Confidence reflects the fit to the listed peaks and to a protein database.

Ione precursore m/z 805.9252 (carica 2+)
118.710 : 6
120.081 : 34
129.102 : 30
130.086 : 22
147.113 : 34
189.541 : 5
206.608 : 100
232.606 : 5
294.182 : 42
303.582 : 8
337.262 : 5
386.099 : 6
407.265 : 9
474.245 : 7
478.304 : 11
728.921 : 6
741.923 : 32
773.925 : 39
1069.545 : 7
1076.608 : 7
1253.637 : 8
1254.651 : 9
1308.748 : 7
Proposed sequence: RIGVGM(ox)M(ox)GLADALFK, very likely
Mods: oxidation on M6 and oxidation on M7; Chemical formula: C70H119N19O20S2; Mass error: +2.4 ppm; Explained intensity: 53%; Bonds covered: 5 of 14; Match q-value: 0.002; Species: Pyrococcus furiosus; Order not shown by the fragments: R1-L9, A10-D11
Matched peaks: immonium F 120.081, y1-H2O 129.102, y1-NH3 130.086, y1 147.113, y2 294.182, y3 407.265, b9 2+ 474.245, y4 478.304, parent-CH4SO 2+ 773.925, b11-CH4SO 1069.545

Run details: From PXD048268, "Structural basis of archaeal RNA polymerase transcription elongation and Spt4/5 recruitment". Sample origin: Pyrococcus furiosus. Conditions of this sample: strain: HisOnly; material: His-tag affinity eluate from cell lysate; genotype: plasmid expressing 6xHis-tag only; treatment: pulldown bait: His-tag only (control); time: 12 hours growth; medium: half-strength SME with yeast extract, peptone, pyruvate; setting: 95 °C, anaerobic. Digest: trypsin. The peptides were measured on Q Exactive HF.